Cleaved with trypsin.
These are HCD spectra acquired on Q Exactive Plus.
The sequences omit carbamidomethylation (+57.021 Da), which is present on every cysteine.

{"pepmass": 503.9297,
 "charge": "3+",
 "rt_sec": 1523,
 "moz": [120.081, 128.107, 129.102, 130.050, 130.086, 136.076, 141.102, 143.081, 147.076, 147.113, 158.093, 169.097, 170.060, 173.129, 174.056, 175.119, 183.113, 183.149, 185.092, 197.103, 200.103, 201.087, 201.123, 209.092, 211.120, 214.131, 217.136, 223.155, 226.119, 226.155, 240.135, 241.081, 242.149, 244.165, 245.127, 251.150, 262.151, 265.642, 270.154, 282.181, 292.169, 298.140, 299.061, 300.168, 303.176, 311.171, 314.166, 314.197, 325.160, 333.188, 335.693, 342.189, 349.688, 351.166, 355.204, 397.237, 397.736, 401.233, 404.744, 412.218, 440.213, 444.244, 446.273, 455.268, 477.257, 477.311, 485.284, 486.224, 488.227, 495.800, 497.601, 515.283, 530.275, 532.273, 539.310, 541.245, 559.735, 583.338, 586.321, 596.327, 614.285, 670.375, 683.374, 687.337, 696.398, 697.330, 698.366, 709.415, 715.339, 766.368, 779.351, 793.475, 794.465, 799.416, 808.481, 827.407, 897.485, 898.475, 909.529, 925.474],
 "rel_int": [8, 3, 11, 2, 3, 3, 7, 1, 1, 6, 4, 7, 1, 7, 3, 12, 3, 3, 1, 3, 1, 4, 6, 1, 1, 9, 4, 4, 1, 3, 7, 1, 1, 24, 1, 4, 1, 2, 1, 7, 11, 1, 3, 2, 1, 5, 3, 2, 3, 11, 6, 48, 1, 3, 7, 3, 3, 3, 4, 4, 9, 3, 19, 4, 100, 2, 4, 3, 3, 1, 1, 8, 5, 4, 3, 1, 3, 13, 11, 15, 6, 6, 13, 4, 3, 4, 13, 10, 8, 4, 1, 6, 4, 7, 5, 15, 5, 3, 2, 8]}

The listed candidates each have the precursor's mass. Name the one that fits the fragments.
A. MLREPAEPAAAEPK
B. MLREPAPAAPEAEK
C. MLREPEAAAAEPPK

(A)

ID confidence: very high
Fragment ions:
  147.113 y(1)
  244.165 y(2)
  444.244 y(4)
  515.283 y(5)
  586.321 y(6)
  683.374 y(7)
  342.189 y(7)(2+)
  401.233 b(3)
  201.123 b(3)(2+)
  530.275 b(4)
  265.642 b(4)(2+)
  314.166 b(5)(2+)
  698.366 b(6)
  349.688 b(6)(2+)
  827.407 b(7)
  129.102 y(1)-H2O
  130.086 y(1)-NH3
  226.155 y(2)-H2O
  333.188 y(7)-H2O(2+)
  217.136 a(2)
  670.375 a(6)
  799.416 a(7)
  240.135 int. PAA
  298.140 int. EPA
  311.171 int. PAAA
  440.213 int. PAAAE